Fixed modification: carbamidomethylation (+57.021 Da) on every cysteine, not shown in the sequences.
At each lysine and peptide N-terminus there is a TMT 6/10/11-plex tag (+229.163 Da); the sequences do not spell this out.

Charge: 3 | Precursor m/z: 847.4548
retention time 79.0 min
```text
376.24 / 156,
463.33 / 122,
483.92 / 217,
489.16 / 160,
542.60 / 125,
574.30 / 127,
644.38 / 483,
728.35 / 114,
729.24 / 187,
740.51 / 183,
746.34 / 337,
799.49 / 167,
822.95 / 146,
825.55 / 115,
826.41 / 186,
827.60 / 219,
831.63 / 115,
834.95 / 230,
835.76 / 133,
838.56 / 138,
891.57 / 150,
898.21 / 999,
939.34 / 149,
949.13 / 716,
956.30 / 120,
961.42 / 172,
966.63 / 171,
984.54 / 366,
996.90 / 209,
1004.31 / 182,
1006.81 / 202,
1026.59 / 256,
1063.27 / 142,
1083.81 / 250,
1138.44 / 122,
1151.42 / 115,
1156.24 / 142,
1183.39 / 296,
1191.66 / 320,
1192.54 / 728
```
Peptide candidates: {"WIDISLEEIESIDQEIK, carrying a sodium ion in place of a proton (+21.982 Da) at an undetermined site": "very likely"}
Measured neutral mass: 2539.343 Da
Fragment assignments: y1 = 376.24, y2 = 489.16, b3 = 644.38, y10 2+ or y4-H2O = 728.35, y4 = 746.34, b5-H2O = 826.41, b13 2+ = 898.21, y14 2+ = 949.13, y15 2+ = 1006.81, b15 2+ = 1026.59, y16 2+ = 1063.27

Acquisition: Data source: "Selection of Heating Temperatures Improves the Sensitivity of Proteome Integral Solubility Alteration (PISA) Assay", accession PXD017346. The biological source of the sample is Homo sapiens. Sample details: material: cell line lysate. Digestion was done with trypsin. Run on Orbitrap Fusion, fragmented with CID. Expect fragment mass errors of up to 0.5 m/z.